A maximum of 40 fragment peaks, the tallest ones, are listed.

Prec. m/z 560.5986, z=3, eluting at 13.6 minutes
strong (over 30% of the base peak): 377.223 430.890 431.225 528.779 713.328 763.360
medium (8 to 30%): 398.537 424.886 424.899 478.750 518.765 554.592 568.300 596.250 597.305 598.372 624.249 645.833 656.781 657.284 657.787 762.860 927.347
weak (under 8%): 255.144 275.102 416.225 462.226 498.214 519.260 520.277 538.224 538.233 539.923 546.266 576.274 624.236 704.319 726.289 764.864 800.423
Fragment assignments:
y2 +VH 255.144
y7++ 377.223
y10++ +TSD 528.779
y11++ +H 597.305
y12++ +P 645.833
y12+++ 430.890
b2 +[Gln->pyro-Glu]-QY 275.102
b5 +DPH 624.236
b8 +TSD 927.347
b12++ 656.781
b13++ +I 713.328
b14++ +V 762.860
b13-H2O++ 704.319
a5 596.250
precursor-H2O+++ 554.592
internal-PHTSD 538.224
y12+++ M+1 431.225
b12++ M+1 657.284
b12++ M+2 657.787
Candidate sequences:
* [Gln->pyro-Glu]-QYDPHTSDGRTAIVH - 99%
Formula: C72H106N22O25 | Calculated mass: 1678.7699 Da | Intensity explained: 71% | Bonds covered: 8 of 14 | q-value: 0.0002 | Order not fixed by the main ion series: Q1-Y2, T6-D8, G9-A12

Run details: Source organism: Mus musculus. Conditions of this sample: material: pancreas; extract: endogenous peptide extract. There was no protease digestion in this experiment. MS used: timsTOF HT.